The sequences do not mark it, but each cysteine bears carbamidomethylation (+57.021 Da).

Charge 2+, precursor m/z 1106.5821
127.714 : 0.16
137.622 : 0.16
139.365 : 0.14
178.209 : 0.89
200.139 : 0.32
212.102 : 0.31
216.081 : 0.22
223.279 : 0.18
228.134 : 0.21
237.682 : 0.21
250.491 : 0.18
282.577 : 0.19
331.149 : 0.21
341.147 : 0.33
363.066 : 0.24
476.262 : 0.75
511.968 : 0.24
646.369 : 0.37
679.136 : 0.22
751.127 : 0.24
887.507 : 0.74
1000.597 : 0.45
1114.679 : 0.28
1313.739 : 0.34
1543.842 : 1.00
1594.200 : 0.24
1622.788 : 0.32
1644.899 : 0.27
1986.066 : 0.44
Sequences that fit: {"NIPNETTEAEIIQLGLPFGR": "very likely, 90%"}
Mods: none; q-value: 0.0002; Observed mass: 2211.150 Da
Identified fragments: y4 (476.262), y6 (646.369), y8 (887.507), y9 (1000.597), y14 (1543.842), y15 (1644.899), b2 (228.134), a2 (200.139), internal-PN (212.102), internal-PNE (341.147)

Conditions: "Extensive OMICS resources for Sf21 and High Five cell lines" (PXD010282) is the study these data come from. The study covers Spodoptera frugiperda and Trichoplusia ni. Sample details: strain: High Five; material: cells; extract: tryptic peptides, high pH reversed-phase prefractionated; method: MaxQuant Andromeda peak list, HCD FTMS. The protease here was trypsin. Multiply charged fragments may be listed at their singly charged m/z, since the data were charge-deconvoluted.